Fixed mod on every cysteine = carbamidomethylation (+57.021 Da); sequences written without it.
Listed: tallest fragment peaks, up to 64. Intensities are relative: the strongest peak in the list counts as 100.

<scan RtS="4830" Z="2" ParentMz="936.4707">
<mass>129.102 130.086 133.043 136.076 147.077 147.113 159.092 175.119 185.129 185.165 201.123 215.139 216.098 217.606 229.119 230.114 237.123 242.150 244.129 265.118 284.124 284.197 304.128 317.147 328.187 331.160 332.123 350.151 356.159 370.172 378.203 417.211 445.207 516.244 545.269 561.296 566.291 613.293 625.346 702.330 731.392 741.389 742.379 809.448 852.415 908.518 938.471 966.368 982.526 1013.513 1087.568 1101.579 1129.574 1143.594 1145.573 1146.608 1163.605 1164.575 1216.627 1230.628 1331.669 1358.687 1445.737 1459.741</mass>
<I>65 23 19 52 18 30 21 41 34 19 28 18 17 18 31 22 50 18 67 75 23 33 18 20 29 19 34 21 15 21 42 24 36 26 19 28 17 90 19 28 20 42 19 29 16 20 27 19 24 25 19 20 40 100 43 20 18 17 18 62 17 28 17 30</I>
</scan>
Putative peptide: TYLYWYLQKPGQSPQ [very high, 99%]
PTMs: none | Formula: C90H126N20O24 | Monoisotopic mass: 1870.9254 Da | Error: +0.8 ppm | Share of listed intensity explained: 30% | Bonds covered: 10 of 14 | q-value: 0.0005 | From protein: Immunoglobulin kappa variable 2-29 (IGKV2-29, A2NJV5) | Residues: 56-70 | Organism: Homo sapiens | Observed mass: 1870.927 Da | Specificity: one end was not made by the enzyme | Order not shown by the fragments: T1-Y2, W5-Y6, L7-Q8, G11-Q12
Annotated peaks: 136.076 imm. Y | 147.077 y1 | 159.092 imm. W | 237.123 a2 | 244.129 y2 | 265.118 b2 | 331.160 y3 | 370.172 internal PGQS | 378.203 b3 | 516.244 y5 | 613.293 y6 | 741.389 y7 | 852.415 y8-NH3 | 982.526 y9 | 1331.669 y11

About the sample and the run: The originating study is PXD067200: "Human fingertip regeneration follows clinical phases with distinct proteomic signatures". The analysed material came from Homo sapiens. Conditions of this sample: material: wound fluid; clinical group: fingertip amputation wound; treatment: silicone finger cap. Protease for the digest: trypsin. The peptides were measured on Q Exactive HF.